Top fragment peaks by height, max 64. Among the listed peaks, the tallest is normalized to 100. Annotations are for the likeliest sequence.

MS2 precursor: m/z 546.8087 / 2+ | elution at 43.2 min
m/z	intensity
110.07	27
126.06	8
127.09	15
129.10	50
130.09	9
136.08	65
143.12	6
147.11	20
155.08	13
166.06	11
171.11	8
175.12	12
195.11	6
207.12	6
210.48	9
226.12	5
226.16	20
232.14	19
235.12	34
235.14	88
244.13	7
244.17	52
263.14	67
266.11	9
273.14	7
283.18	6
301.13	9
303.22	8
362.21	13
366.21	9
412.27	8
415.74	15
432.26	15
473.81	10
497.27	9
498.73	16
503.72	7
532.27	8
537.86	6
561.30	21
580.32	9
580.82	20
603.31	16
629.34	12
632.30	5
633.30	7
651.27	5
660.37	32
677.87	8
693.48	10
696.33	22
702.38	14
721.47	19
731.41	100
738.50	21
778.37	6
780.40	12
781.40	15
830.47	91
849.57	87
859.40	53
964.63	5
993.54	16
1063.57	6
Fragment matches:
- y1 +K, 147.11
- y2 +R, 303.22
- y3 +E, 432.26
- y4 +E, 561.30
- y5 +V, 660.37
- y6 +A, 731.41
- y6(2+), 366.21
- y7 +V, 830.47
- y7(2+), 415.74
- y8 +Y, 993.54
- y8(2+), 497.27
- b2 +VY, 263.14
- b3 +V, 362.21
- y1-18, 129.10
- y1-17, 130.09
- a2, 235.14
- int. VA-28, 143.12
- int. VA, 171.11
- imm(Y), 136.08
Best match: VYVAVEERK
Chance of being right: 0.99
Elemental formula: C49H81N13O15
Calculated mass: 1091.5975 Da
Error: +4.9 ppm
Share of listed intensity explained: 48%

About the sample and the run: The sample derives from Homo sapiens. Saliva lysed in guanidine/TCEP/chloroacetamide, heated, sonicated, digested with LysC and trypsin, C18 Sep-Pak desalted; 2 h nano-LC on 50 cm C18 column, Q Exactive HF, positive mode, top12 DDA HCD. Experimental condition: material: stimulated saliva; extract: LysC and trypsin digest; method: nano-LC C18 reversed phase, Q Exactive HF, top12 DDA HCD. Fragmentation | HCD.